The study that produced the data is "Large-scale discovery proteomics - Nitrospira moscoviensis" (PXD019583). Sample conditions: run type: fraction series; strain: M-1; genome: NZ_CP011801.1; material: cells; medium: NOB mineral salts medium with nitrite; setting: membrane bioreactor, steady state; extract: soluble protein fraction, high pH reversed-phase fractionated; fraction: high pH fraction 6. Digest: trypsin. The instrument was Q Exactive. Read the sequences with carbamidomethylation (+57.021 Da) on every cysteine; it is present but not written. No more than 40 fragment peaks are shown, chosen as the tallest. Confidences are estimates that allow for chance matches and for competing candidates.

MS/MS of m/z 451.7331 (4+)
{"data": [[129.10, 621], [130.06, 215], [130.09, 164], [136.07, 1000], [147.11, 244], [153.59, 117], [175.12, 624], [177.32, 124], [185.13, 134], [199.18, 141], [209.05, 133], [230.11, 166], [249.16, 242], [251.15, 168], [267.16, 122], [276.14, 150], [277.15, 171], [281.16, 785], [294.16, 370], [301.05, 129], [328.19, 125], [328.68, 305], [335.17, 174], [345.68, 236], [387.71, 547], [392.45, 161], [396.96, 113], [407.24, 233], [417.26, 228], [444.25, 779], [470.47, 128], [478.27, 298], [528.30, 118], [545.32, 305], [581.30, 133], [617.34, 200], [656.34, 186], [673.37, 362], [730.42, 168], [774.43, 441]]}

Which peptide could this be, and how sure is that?
GVHLAM(ox)EYLTQQNKR
Match probability: 99%
Competing matches: -

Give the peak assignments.
* 175.12 = y1
* 417.26 = y3
* 545.32 = y4
* 673.37 = y5
* 774.43 = y6
* 387.71 = y6++
* 444.25 = y7++
* 294.16 = b3
* 407.24 = b4
* 478.27 = b5
* 528.30 = y4-NH3
* 656.34 = y5-NH3
* 328.68 = y5-NH3++
* 581.30 = y9-H2O++
* 276.14 = b3-H2O
* 129.10 = a2
* 185.13 = int(LA)
* 230.11 = int(TQ)
* 249.16 = int(YL-CO)
* 251.15 = int(HL)
* 277.15 = int(YL)
* 136.07 = imm. Y

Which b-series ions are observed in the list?
b3, b4 and b5.

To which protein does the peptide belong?
Glutamate synthase [NADPH] small chain (gltD, A0A0K2GGQ9), residues 255 to 269.

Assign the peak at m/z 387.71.
That's y6++ at m/z 387.71, in other words the last 6 residues (TQQNKR), charge 2+.

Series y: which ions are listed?
y1, y3, y4, y5, y6 and y7.